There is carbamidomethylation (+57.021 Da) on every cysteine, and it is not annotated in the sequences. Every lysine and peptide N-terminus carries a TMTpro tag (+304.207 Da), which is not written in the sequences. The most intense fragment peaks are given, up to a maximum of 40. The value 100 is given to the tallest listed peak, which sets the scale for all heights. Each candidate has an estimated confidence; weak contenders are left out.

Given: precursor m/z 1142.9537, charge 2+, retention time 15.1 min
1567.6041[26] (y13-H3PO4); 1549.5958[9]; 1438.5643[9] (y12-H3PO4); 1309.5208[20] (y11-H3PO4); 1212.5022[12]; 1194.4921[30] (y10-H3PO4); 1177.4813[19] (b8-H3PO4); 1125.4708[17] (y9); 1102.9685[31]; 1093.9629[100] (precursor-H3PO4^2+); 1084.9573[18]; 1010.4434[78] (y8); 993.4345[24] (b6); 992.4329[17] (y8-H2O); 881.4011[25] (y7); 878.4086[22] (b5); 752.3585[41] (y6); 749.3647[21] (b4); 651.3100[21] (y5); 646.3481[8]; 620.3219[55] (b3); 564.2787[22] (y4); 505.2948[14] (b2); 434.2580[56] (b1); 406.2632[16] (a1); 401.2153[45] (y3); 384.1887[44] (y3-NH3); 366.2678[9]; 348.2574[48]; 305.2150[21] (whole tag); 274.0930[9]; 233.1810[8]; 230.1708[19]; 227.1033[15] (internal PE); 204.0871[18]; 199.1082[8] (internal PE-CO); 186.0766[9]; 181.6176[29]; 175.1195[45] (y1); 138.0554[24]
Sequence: EADEEDS(+79.97)DEETSYPER
Est. probability: 0.99
Close rivals: -
Error: +2.8 ppm | Protein match: Mitochondrial transcription rescue factor 1 (Mtres1, Q9CQF4) | Neutral mass: 2283.893 Da

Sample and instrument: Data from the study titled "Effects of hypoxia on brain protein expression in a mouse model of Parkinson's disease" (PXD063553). organism=Mus musculus. Conditions of this sample: strain: C57BL/6J; material: substantia nigra; extract: phosphopeptide enrichment (Fe-NTA); method: TMTpro multiplex, Orbitrap LC-MS/MS; mixed conditions: alpha-synuclein monomer or preformed fibril injection, normoxia (21% oxygen) or hypoxia (11% oxygen). Protein cleavage by trypsin. The spectra were recorded with HCD fragmentation.